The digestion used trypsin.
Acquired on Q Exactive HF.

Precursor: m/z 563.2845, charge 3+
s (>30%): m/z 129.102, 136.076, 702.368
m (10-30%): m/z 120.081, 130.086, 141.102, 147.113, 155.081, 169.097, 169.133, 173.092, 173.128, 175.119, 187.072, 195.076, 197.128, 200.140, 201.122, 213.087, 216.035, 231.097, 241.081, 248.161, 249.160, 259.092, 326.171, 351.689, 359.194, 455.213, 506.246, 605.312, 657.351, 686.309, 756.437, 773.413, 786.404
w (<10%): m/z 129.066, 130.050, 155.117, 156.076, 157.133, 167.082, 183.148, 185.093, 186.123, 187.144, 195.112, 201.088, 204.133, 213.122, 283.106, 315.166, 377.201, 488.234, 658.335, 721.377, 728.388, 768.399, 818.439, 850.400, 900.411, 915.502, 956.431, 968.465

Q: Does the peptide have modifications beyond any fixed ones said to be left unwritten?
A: Negative.

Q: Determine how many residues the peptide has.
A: Its length is 15 residues.

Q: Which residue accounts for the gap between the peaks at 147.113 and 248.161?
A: Gap of 101.048 observed, consistent with residue mass 101.048 for threonine (T).

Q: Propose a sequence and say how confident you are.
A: EEAKKEEAAPVEETK
Confidence in the match: high, 99%
Other candidates: none close

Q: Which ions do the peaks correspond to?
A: 129.10 (y1-H2O), 130.09 (y1-NH3), 147.11 (y1), 231.10 (a2), 241.08 (b2-H2O), 248.16 (y2), 259.09 (b2), 326.17 (PVE internal), 351.69 (y6++), 359.19 (y3-H2O), 377.20 (y3), 455.21 (PVEE internal), 488.23 (y4-H2O), 506.25 (y4), 605.31 (y5), 702.37 (y6), 773.41 (y7), 968.47 (b9-H2O)

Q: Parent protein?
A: Conserved lysine-rich protein, putative (AFUA_4G12450, Q4WQD6, Aspergillus fumigatus), residues 240 to 254 (shared; other genes: 1).

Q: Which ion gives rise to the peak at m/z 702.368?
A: m/z 702.368 is y6: the last 6 residues (PVEETK), charge 1+.

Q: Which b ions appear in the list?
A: b2.